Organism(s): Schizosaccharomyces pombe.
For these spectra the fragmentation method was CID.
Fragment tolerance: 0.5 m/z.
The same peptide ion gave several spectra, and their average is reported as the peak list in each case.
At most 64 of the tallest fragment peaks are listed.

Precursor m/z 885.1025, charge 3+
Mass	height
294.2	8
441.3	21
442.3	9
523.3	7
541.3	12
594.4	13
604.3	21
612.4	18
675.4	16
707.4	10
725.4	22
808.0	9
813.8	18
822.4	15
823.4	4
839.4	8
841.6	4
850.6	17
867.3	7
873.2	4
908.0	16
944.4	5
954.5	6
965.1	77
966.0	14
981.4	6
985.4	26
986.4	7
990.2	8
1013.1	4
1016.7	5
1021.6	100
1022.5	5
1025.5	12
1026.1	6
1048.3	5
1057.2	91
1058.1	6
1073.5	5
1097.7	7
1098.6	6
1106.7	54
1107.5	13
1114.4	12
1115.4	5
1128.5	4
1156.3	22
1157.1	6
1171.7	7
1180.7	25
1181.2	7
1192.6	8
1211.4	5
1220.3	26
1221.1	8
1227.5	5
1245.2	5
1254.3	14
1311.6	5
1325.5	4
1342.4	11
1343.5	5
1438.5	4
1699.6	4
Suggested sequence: TIQVVAINDPFIDLEYM(ox)AYM(ox)FK 0.99
Mods: oxidation on M17 and oxidation on M20; Molecular formula: C123H185N25O36S2; Theoretical neutral mass: 2652.2856 Da; Intensity explained: 81%; Cleavages seen: 18 of 21; Protein match: Glyceraldehyde-3-phosphate dehydrogenase 1 (tdh1, P78958); Order not fixed by the main ion series: T1-I2, P10-I12
Peak assignments:
m/z 294.2: y2+
m/z 441.3: y3+
m/z 604.3: y4+
m/z 675.4: y5+
m/z 822.4: y6+
m/z 985.4: y7+
m/z 1114.4: y8+
m/z 1227.5: y9+
m/z 1342.4: y10+
m/z 1699.6: y13+
m/z 850.6: y13++
m/z 908.0: y14++
m/z 965.1: y15++
m/z 1021.6: y16++
m/z 1057.2: y17++
m/z 1106.7: y18++
m/z 1156.3: y19++
m/z 1220.3: y20++
m/z 541.3: b5+
m/z 612.4: b6+
m/z 725.4: b7+
m/z 839.4: b8+
m/z 954.5: b9+
m/z 1311.6: b12+
m/z 990.2: b17++
m/z 1025.5: b18++
m/z 1254.3: b21++
m/z 1325.5: y10-NH3+
m/z 841.6: y13-H2O++
m/z 523.3: b5-H2O+
m/z 594.4: b6-H2O+
m/z 707.4: b7-H2O+
m/z 1016.7: b18-H2O++
m/z 1171.7: b20-H2O++
m/z 1245.2: b21-H2O++
m/z 1180.7: b20++ or b11-H2O+
m/z 823.4: y6+ iso1
m/z 986.4: y7+ iso1
m/z 1115.4: y8+ iso1
m/z 1343.5: y10+ iso1